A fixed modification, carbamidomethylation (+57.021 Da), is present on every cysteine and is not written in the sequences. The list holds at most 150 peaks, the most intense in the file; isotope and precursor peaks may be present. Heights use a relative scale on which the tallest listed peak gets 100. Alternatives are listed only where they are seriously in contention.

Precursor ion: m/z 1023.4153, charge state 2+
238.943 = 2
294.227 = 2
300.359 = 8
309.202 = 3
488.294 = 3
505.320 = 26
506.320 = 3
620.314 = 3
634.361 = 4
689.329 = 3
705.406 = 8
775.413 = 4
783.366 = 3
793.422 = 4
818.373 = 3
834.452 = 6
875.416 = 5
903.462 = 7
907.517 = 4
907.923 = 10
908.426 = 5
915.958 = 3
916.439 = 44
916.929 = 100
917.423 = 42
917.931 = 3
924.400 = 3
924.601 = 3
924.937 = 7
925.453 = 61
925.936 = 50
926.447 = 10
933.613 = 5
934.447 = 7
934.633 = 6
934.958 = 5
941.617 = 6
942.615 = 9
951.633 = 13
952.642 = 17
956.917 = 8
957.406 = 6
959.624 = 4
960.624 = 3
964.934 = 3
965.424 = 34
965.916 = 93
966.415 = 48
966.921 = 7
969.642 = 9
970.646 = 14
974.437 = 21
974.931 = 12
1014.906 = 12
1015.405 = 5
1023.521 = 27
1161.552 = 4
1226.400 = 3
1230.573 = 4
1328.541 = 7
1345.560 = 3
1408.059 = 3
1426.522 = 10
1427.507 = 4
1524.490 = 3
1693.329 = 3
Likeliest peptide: QAR[+6.0201]EES[+79.9663]EES[+79.9663]EAEPVQR[+6.0201] (confidence 0.99)
Formula: C62[13C]12H122N24O39P2
Calculated mass: 2044.8179 Da
Mass error: -0.9 ppm
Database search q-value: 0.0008
From protein: HIRA-interacting protein 3 (HIRIP3, Q9BW71)
Position in protein: 191-206
Organism: Homo sapiens
Precursor neutral mass: 2044.816 Da
Peak assignments: y4 at 505.320 | p-98^2+ at 974.437 | p-17^2+ at 1014.906 | p-98^2+ M+1 at 974.931 | y11 at 1426.522 | y6 at 705.406 | y8-98 at 903.462 | y11-98 at 1328.541 | y7 at 834.452 | p-17^2+ M+1 at 1015.405 | y5 at 634.361 | y10-98 at 1161.552 | y2 at 309.202 | y4 M+1 at 506.320 | b5 at 620.314 | b12-17 at 1524.490 | b6-98 at 689.329 | y4-17 at 488.294 | b7-98 at 818.373

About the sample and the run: This sample is of Homo sapiens origin. Conditions of this sample: strain: Jurkat (CD22BBz CAR clone) co-incubated with NALM6; material: cells; time: 15 min co-incubation; extract: phosphopeptides (TiO2 and Fe-NTA enrichment); fraction: high pH fraction 6. For digestion, trypsin was used. The peptide ions were fragmented by HCD; the mass spectrometer was Q Exactive HF-X.